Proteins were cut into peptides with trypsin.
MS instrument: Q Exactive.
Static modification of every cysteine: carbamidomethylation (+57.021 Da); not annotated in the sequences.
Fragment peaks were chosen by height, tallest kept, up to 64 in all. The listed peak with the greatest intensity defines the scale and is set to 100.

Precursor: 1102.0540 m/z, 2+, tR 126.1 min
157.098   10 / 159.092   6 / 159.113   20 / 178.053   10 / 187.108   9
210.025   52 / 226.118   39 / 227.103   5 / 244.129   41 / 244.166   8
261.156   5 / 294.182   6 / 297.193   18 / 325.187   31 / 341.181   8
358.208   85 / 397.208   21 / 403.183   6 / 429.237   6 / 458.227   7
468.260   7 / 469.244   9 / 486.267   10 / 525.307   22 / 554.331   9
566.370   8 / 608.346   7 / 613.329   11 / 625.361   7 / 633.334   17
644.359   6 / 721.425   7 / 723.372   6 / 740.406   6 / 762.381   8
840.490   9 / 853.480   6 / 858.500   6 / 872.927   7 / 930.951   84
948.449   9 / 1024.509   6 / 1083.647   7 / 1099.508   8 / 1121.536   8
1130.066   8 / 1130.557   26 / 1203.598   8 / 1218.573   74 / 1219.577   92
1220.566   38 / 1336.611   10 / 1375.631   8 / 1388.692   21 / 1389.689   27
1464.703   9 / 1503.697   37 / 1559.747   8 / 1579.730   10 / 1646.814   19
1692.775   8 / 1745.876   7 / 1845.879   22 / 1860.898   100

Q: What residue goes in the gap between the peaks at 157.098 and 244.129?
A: The gap comes to 87.031. The residue that fits is serine (S), residue mass 87.032.

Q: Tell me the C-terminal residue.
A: K = lysine.

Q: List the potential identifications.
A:
#1 GVSVPALDKDCLWEFQPNK [90%]

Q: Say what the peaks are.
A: b2 = 157.098, imm W = 159.092, int VS-CO = 159.113, int VS = 187.108, b3-H2O = 226.118, b3 = 244.129, y2 = 261.156, b4-H2O = 325.187, y3-NH3 = 341.181, y3 = 358.208, int PALD = 397.208, y4-NH3 = 469.244, y4 = 486.267, int PALDK = 525.307, y5 = 633.334, y6 = 762.381, y15++ = 930.951, y7 = 948.449, y10 = 1336.611, y11 = 1464.703, y12 = 1579.730, b16 = 1845.879, y15 = 1860.898

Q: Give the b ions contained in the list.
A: b2, b3 and b16.

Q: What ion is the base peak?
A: The ion y15 gives the peak at m/z 1860.898; it corresponds to the last 15 residues (PALDKDCLWEFQPNK), charge 1+.

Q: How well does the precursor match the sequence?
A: The theoretical value, m/z 1102.0462, yields a relative error of +7.0 ppm.